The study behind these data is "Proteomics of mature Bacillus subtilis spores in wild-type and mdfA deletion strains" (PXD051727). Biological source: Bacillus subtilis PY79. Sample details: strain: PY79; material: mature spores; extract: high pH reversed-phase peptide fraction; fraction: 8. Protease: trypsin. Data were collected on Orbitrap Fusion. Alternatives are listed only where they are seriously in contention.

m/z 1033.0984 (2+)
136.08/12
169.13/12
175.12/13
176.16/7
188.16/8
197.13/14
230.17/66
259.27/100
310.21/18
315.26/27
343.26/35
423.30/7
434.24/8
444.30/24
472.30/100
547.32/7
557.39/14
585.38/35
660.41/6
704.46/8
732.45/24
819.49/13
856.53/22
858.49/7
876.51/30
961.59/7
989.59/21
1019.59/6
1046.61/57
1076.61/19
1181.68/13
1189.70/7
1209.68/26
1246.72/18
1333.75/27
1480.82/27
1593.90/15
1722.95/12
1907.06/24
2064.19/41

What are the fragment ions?
472.30: b_2, 230.17: tag ion, 1046.61: b_8, 585.38: b_3, 343.26: b_1, 876.51: b_6, 315.26: a_1, 1480.82: y_14, 1333.75: y_13, 1209.68: b_9, 444.30: a_2, 732.45: b_4, 856.53: y_8, 989.59: b_7, 1076.61: y_10, 310.21: internal PVL, 1246.72: y_12, 1593.90: y_15, 197.13: internal PV, 557.39: a_3, 819.49: b_5, 1181.68: a_9, 175.12: y_1, 1722.95: y_16, 169.13: internal PV-CO, 136.08: immonium Y, 434.24: y_4, 704.46: a_4, 547.32: y_5, 961.59: a_7, 1189.70: y_11, 858.49: b_6-H2O, 423.30: internal PVLL, 660.41: y_6, 1019.59: y_9

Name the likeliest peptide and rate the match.
* [+229.1629]-LEIFSGLGYPVLLATSR, probability 0.99

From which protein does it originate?
Dihydropteroate synthase (sul, P28822), residues 208 to 224.

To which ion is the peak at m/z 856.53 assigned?
That peak, m/z 856.53, is y_8: the last 8 residues (PVLLATSR), charge 1+.